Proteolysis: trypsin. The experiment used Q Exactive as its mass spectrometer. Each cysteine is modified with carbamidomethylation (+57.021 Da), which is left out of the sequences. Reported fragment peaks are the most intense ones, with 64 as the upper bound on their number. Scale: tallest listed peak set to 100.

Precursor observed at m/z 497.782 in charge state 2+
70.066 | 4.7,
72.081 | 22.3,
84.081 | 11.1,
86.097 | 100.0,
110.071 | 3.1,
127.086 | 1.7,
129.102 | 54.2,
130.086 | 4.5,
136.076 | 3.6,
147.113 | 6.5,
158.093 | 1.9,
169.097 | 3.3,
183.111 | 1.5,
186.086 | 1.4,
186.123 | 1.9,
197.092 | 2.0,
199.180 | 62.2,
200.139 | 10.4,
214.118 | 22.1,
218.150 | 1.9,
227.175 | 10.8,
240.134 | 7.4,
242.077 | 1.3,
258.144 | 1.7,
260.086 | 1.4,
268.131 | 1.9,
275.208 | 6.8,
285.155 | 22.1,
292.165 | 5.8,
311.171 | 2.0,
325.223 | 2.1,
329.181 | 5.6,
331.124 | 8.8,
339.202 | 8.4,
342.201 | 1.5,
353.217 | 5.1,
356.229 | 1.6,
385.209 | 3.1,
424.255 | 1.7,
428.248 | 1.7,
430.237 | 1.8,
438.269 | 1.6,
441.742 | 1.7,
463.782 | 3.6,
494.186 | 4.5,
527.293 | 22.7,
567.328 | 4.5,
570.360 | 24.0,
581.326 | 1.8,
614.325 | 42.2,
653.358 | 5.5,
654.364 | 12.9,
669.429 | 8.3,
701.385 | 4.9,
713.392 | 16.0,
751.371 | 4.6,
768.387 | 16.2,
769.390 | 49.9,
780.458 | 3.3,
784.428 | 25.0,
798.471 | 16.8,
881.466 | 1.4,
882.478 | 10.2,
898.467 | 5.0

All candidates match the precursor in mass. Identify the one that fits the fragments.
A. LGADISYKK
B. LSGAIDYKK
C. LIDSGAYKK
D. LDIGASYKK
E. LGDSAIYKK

Choose C, LIDSGAYKK. Matches among the b and y ions: 4 for A, 6 for B, 8 for C, 6 for D and 4 for E.

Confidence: 99%
Labelled peaks: y_1 +K 147.113, y_2 +K 275.208, y_3 +Y 438.269, y_6 +SGA 653.358, y_7 +D 768.387, y_8 +I 881.466, b_2 +LI 227.175, b_3 +D 342.201, y_1-H2O 129.102, y_1-NH3 130.086, a_2 199.180, internal-DSG-H2O 242.077, internal-DSG 260.086, internal-DSGA 331.124, K-NH3 immonium 84.081, L/I immonium 86.097, Y immonium 136.076